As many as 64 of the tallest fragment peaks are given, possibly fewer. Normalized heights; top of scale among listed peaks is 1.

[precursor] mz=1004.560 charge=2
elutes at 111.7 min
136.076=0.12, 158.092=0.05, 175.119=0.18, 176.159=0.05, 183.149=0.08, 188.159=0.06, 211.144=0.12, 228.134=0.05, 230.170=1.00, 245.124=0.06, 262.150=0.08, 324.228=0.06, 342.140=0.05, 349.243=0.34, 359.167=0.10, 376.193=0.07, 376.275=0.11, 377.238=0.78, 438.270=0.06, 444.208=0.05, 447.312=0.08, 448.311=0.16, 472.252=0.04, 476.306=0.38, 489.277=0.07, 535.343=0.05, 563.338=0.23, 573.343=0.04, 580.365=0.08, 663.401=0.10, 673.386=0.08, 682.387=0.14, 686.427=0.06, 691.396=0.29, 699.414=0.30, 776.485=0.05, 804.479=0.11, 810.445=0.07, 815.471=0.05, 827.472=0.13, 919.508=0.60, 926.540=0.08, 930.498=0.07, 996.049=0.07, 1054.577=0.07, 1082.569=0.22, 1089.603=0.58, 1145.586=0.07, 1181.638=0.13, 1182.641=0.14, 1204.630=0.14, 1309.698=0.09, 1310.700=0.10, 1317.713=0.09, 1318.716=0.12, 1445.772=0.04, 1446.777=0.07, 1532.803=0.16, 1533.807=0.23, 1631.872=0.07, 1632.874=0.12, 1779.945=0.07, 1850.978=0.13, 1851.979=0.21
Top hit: [TMT6plex]-FVSQLDYVQPLLNSR - high, 99%
Elemental formula: C89[13C]4H147N22[15N]O26 | Explained intensity: 88% | Bonds covered: 13 of 14 | From protein: Hydroxymethylglutaryl-CoA synthase (Hmgs, Q7K4Q9) | Position in protein: 389-403 | Order not shown by the fragments: P10-L11
Interpreted peaks: 230.170 intact tag, 377.238 b1, 919.508 b6, 1089.603 y9, 476.306 b2, 349.243 a1, 699.414 y6, 691.396 b4, 1533.807 y13 M+1, 563.338 b3, 1082.569 b7, 175.119 y1, 448.311 a2, 1532.803 y13, 682.387 y6-NH3, 1204.630 y10, 1182.641 b8 M+1, 827.472 y7, 1181.638 b8, 211.144 internal PL, 1632.874 y14 M+1, 136.076 immonium Y, 1318.716 y11 M+1, 804.479 b5, 359.167 y3-NH3, 663.401 a4, 1310.700 b9 M+1, 1317.713 y11, 1309.698 b9, 183.149 internal PL-CO, 262.150 y2, 673.386 b4-H2O, 926.540 y8, 376.193 y3, 1446.777 y12 M+1, 1631.872 y14, 810.445 y7-NH3, 996.049 parent-NH3(2+), 489.277 y4, 1054.577 a7, 324.228 internal PLL, 438.270 internal VQPL, 245.124 y2-NH3, 776.485 a5, 228.134 internal VQ, 158.092 y1-NH3, 444.208 internal SQLD, 535.343 a3, 472.252 y4-NH3, 1445.772 y12

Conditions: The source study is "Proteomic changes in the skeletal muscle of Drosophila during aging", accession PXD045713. This sample is of Drosophila melanogaster origin. The study asks how the skeletal muscle proteome of Drosophila changes with age, as part of work on the ubiquitin-conjugating enzyme UBE2D/eff in proteostasis. Thoraces from young (1-week) and old (8-week) male w1118 flies (5 biological replicates each) were TMT-labelled, pooled and fractionated, so every run holds all samples. Sample conditions: run type: fraction series; strain: w1118; material: thorax (skeletal muscle), male; mixed conditions: age 1 week and 8 weeks; fraction: 7. Protease: trypsin. For these measurements the instrument was Orbitrap Fusion and fragmentation was done by HCD.